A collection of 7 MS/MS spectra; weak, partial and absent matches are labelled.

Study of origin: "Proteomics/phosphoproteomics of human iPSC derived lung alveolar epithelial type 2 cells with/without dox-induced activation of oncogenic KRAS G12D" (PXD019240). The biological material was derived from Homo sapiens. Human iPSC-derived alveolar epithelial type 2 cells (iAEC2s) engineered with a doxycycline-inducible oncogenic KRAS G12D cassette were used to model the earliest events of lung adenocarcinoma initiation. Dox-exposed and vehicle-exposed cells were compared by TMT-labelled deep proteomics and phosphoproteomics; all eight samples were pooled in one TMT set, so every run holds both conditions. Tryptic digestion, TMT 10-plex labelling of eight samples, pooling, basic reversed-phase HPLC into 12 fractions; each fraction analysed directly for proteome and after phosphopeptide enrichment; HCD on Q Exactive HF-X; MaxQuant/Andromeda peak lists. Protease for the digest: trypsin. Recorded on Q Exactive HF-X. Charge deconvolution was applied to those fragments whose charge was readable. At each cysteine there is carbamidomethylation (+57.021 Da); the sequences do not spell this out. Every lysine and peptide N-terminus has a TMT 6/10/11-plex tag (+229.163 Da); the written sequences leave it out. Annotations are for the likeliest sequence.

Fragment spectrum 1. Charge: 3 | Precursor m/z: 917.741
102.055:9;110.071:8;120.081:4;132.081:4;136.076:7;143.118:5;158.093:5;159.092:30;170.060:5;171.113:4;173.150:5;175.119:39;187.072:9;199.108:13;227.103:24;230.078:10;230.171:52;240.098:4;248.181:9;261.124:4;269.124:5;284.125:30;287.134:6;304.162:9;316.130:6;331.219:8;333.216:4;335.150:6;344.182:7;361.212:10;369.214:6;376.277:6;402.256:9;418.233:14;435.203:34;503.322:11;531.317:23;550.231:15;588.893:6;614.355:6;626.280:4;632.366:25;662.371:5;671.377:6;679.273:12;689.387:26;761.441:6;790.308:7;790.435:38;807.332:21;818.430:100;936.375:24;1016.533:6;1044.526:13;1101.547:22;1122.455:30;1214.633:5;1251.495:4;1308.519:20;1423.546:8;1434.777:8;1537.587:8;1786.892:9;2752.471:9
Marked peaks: 175.119 (y1), 304.162 (y2), 435.203 (y3), 550.231 (y4), 679.273 (y5), 807.332 (y6), 936.375 (y7), 1122.455 (y8), 1251.495 (y9), 1308.519 (y10), 1423.546 (y11), 1537.587 (y12), 361.212 (b1), 418.233 (b2), 531.317 (b3), 632.366 (b4), 689.387 (b5), 818.430 (b6), 1044.526 (b8), 1101.547 (b9), 1214.633 (b10), 158.093 (y1-NH3), 287.134 (y2-NH3), 790.308 (y6-NH3), 614.355 (b4-H2O), 671.377 (b5-H2O), 333.216 (a1), 503.322 (a3), 790.435 (a6), 1016.533 (a8), 143.118 (int(GL-CO)), 171.113 (int(GL)), 187.072 (int(GE)), 199.108 (int(EP-CO)), 227.103 (int(EP)), 230.078 (int(ND)), 284.125 (int(GEP)), 316.130 (int(EW)), 626.280 (int(PEGLND)), 102.055 (imm. E), 159.092 (imm. W), 230.171 (whole tag)
Likeliest peptide: MGLTGEPEGLNDGEWEQEDMER [0.99]
Backbone bonds with an ion: 20 of 21
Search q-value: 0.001

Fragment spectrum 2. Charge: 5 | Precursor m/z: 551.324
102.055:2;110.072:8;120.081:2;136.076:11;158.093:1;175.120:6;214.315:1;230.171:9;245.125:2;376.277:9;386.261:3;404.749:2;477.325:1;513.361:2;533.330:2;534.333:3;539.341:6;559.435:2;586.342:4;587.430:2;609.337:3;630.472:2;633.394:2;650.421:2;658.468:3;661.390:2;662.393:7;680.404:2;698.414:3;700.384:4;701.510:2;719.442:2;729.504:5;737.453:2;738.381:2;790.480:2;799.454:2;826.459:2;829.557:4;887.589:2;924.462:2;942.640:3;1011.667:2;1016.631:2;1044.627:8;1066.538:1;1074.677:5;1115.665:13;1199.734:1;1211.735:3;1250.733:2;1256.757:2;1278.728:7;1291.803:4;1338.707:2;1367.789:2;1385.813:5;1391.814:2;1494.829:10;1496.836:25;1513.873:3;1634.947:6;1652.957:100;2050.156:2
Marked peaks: 376.277 (y1), 477.325 (y2), 1199.734 (y8), 1385.813 (y9), 1513.873 (y10), 829.557 (b3), 942.640 (b4), 1367.789 (b7), 1496.836 (y10-NH3), 102.055 (imm. E), 110.072 (imm. H), 230.171 (whole tag)
Likeliest peptide: LKELCHQWLRPEINTK [0.90]
Backbone bonds with an ion: 7 of 15
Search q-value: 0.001
Protein match: Zinc finger protein with KRAB and SCAN domains 1 (ZKSCAN1, P17029)

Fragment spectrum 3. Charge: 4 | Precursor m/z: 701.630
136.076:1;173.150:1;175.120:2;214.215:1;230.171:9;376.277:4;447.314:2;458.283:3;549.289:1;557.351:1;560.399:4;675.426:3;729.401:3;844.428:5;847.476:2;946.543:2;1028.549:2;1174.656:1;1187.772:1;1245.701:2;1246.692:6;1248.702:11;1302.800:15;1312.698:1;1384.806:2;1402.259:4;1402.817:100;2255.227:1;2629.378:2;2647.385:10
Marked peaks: 175.120 (y1), 2255.227 (y15), 549.289 (b3), 1312.698 (b7), 2629.378 (b17), 1402.259 (precursor^2), 136.076 (imm. Y), 230.171 (whole tag)
Likeliest peptide: FGDYNKEVHKSGYLSSER [0.60] / none of these [0.40]

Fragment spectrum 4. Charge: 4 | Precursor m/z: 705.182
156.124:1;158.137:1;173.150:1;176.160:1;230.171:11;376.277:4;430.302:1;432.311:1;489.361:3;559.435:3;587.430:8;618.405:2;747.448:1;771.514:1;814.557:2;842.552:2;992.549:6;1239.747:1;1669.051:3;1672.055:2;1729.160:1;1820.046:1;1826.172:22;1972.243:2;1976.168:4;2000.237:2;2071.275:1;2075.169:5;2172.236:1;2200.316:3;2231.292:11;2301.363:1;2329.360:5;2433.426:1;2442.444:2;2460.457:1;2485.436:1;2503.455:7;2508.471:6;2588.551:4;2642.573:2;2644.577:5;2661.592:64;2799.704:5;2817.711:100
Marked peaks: 376.277 (y1), 489.361 (y2), 618.405 (y3), 747.448 (y4), 992.549 (y7), 1976.168 (y12), 2231.292 (y15), 587.430 (b1), 771.514 (b3), 842.552 (b4), 1826.172 (b9), 2000.237 (b11), 2071.275 (b12), 2200.316 (b13), 2329.360 (b14), 2442.444 (b15), 559.435 (a1), 814.557 (a4), 1972.243 (a11), 2301.363 (a14), 2817.711 (precursor), 230.171 (whole tag)
Likeliest peptide: KPSAPKKGDSSAEELK [0.99]
Backbone bonds with an ion: 9 of 15
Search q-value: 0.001
Protein match: Large ribosomal subunit protein eL13 (RPL13, P26373)

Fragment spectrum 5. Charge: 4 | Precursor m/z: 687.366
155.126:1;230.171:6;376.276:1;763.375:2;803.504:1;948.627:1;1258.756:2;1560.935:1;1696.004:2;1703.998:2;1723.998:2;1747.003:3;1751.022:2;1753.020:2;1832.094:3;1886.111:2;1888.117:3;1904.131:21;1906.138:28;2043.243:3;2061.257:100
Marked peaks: 763.375 (y6), 1560.935 (b10), 1723.998 (b11), 1696.004 (a11), 230.171 (whole tag)
Likeliest peptide: SKAGKGESAGYMEPYEAQR [0.60] / none of these [0.40]

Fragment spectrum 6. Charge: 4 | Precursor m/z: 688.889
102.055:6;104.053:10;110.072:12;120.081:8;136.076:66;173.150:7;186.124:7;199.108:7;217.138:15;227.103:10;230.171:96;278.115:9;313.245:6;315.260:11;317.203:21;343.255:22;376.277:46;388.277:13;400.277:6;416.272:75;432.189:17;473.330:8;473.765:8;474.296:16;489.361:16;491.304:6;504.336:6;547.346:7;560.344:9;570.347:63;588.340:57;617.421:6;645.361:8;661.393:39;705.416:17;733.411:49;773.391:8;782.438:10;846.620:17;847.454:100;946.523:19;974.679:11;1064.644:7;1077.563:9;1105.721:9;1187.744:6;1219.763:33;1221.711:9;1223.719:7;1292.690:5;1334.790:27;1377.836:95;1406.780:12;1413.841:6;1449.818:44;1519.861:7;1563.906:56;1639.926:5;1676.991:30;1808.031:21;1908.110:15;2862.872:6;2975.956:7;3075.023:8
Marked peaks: 376.277 (y1), 489.361 (y2), 846.620 (y3), 974.679 (y4), 1105.721 (y5), 1219.763 (y6), 1334.790 (y7), 1449.818 (y8), 317.203 (b1), 416.272 (b2), 570.347 (b4), 733.411 (b5), 847.454 (b6), 946.523 (b7), 1077.563 (b8), 388.277 (a2), 705.416 (a5), 278.115 (int(YN)), 432.189 (int(PGYN)), 104.053 (imm. M), 136.076 (imm. Y), 230.171 (whole tag)
Likeliest peptide: SVPGYNVMILDDNMQKLK [0.99]
Backbone bonds with an ion: 15 of 17
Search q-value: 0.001
Protein match: Acyl-CoA synthetase short-chain family member 3, mitochondrial (ACSS3, Q9H6R3)

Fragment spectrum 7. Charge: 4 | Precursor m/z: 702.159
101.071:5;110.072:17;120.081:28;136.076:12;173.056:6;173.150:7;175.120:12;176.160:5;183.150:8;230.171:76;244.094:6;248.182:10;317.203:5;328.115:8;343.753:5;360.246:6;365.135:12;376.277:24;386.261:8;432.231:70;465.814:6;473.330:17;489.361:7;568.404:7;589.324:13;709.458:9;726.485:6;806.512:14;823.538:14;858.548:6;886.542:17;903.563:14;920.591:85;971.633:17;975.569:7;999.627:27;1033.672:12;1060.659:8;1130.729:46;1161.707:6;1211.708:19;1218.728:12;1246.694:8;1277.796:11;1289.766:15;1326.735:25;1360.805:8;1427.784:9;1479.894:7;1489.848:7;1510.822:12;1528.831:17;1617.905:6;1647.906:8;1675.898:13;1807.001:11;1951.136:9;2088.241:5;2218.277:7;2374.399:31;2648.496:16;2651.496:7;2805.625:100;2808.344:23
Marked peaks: 376.277 (y1), 473.330 (y2), 726.485 (y4), 823.538 (y5), 920.591 (y6), 1033.672 (y7), 1130.729 (y8), 1277.796 (y9), 1479.894 (y11), 1807.001 (y14), 2374.399 (y17), 317.203 (b1), 432.231 (b2), 886.542 (b4), 999.627 (b5), 1211.708 (b7), 1326.735 (b8), 1427.784 (b9), 1528.831 (b10), 1675.898 (b11), 709.458 (y4-NH3), 806.512 (y5-NH3), 903.563 (y6-NH3), 1510.822 (b10-H2O), 858.548 (a4), 971.633 (a5), 1647.906 (a11), 2805.625 (precursor), 328.115 (int(PDD)), 568.404 (int(PKL)), 120.081 (imm. F), 230.171 (whole tag)
Likeliest peptide: SDPKLPDDTTFPLPPPRPK [0.99]
Backbone bonds with an ion: 15 of 18
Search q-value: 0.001
Protein match: ADP-ribosylation factor-binding protein GGA1 (GGA1, Q9UJY5)